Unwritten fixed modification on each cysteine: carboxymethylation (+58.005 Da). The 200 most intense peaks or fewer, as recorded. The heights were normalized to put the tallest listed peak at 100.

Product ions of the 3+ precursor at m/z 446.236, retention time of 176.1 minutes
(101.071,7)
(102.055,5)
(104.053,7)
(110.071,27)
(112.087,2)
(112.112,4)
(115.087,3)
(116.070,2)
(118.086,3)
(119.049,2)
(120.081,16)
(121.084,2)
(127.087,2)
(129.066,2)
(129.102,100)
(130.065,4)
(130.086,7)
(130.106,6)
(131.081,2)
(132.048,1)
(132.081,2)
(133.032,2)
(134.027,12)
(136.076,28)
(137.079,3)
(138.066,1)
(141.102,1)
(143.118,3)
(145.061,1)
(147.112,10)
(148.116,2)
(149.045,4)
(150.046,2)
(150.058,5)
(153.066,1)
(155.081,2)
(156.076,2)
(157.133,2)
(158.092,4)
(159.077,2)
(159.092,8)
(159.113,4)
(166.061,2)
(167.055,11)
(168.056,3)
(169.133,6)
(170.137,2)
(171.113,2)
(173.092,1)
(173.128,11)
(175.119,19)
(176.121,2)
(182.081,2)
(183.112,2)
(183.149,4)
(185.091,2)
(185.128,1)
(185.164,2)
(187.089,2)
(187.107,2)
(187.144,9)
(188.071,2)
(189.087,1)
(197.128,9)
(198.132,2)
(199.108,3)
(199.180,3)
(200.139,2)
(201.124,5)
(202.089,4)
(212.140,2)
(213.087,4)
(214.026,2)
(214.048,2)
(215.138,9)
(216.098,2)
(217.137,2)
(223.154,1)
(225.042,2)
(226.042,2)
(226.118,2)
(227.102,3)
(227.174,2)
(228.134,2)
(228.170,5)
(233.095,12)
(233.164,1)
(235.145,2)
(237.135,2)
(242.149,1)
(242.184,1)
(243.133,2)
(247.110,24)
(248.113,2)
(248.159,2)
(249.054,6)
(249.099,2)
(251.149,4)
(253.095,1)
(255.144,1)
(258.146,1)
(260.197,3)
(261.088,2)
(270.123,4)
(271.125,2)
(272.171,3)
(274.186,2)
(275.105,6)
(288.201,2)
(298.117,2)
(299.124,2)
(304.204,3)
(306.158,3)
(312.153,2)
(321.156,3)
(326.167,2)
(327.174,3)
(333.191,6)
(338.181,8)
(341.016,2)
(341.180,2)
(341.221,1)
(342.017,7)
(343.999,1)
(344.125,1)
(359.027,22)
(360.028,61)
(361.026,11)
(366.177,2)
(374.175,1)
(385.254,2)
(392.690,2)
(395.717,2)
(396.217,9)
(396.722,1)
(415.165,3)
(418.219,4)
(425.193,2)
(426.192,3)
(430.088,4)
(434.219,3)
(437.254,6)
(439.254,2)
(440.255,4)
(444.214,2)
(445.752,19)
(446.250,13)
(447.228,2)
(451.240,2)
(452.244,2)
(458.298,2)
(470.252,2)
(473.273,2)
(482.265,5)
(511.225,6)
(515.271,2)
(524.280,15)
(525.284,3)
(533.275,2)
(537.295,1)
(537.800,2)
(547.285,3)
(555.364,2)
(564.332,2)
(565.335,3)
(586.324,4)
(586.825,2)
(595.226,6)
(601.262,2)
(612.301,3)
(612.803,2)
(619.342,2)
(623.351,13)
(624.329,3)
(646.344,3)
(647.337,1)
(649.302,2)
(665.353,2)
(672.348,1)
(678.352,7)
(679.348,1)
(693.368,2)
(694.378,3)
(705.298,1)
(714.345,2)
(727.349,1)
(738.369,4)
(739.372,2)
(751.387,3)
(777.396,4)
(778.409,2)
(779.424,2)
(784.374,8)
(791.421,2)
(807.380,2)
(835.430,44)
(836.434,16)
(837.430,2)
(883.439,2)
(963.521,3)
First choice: LCVKPDVSVYR 99%
Elemental formula: C59H97N15O18S | Backbone bonds with an ion: 10 of 10 | Precursor neutral mass: 1335.686 Da
Ion assignments:
112.087	Imm-R-NH3
136.076	Imm-Y
137.079	Imm-Y isotope
158.092	y1-NH3
175.119	y1
176.121	y1 isotope
247.110	a2
248.113	a2 isotope
275.105	b2
312.153	PDV internal
321.156	y2-NH3
338.181	y2
341.180	KPD internal
374.175	b3
418.219	y7(2+)
437.254	y3
482.265	y8(2+)
524.280	y4
525.284	y4 isotope
612.301	y10(2+)
612.803	y10(2+) isotope
623.351	y5
714.345	b6
738.369	y6
739.372	y6 isotope
835.430	y7
836.434	y7 isotope
837.430	y7 2nd isotope
963.521	y8

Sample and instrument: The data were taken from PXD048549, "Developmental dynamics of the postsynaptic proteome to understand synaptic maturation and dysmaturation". The study's record names Callithrix jacchus and Mus musculus. Experimental condition: health: normal; time: adult; extract: postsynaptic density fraction. Digested with trypsin. MS instrument: Q Exactive HF-X | fragmentation: HCD.